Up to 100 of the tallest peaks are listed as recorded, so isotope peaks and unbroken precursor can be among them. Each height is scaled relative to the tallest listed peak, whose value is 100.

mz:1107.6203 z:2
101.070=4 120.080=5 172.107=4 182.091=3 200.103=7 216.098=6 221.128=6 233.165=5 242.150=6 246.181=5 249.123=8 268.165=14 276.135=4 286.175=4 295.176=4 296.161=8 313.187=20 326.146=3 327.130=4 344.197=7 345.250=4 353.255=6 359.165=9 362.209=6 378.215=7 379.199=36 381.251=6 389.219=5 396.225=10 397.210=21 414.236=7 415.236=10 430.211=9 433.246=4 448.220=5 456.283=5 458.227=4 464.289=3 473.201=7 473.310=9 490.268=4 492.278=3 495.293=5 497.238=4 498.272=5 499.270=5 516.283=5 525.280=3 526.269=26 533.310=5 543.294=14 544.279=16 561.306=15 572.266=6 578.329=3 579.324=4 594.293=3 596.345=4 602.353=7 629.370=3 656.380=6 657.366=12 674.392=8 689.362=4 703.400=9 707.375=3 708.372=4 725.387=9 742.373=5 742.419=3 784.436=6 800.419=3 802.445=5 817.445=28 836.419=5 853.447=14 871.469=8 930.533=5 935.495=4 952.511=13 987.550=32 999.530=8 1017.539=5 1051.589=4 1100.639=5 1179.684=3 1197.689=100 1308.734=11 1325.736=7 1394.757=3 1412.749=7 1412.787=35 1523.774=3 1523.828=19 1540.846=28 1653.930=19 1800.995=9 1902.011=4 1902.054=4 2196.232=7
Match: QALTFIQSQPIGINTEQVVK
Assignment confidence: 0.99
Could also be: none close
Chemical formula: C99H164N26O31
Calculated mass: 2213.2056 Da
Mass error: +9.2 ppm
Share of listed intensity explained: 71%
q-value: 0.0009
Annotated peaks:
101.07: a1
120.08: F immonium
172.11: a2
182.09: b2-H2O
200.10: b2
216.10: internal QS
221.13: internal TF-CO
242.15: internal IQ
246.18: y2
249.12: internal TF
268.17: internal PIG
286.18: internal ALT
295.18: b3-H2O
296.16: b3-NH3
313.19: b3
344.20: internal LTF-H2O
345.25: y3
362.21: internal LTF
381.25: internal PIGI
389.22: internal FIQ
396.23: b4-H2O
397.21: b4-NH3
414.24: b4
433.25: internal ALTF
456.28: y4-NH3
458.23: internal INTE
473.20: internal NTEQ
473.31: y4
490.27: internal TFIQ
495.29: internal PIGIN
533.31: a5
543.29: b5-H2O
544.28: b5-NH3
561.31: b5
596.35: internal PIGINT
602.35: y5
656.38: b6-H2O
657.37: b6-NH3
674.39: b6
703.40: y6
784.44: b7-H2O
800.42: y7-NH3
802.45: b7
817.45: y7
871.47: b8-H2O
930.53: y8
987.55: y9
999.53: b9-H2O
1017.54: b9
1100.64: y10
1179.68: y11-H2O
1197.69: y11
1308.73: y12-NH3
1325.74: y12
1394.76: y13-H2O
1412.79: y13
1523.83: y14-NH3
1540.85: y14
1653.93: y15
1801.00: y16
1902.05: y17

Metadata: The sample under study is from Schistosoma haematobium. First in-depth proteomic characterisation of Schistosoma haematobium extracts that interact with the host: adult excretory/secretory products, adult tegument, egg excretory/secretory products and soluble egg antigens. Adult ES, tegument and egg ES were fractionated by OFFGEL electrophoresis into 24 fractions per replicate, while soluble egg antigen samples were digested in solution; numbers of replicates differ between extracts. Recorded for this sample: strain: Egyptian strain. Cleaved with trypsin. Data were collected on TripleTOF 5600.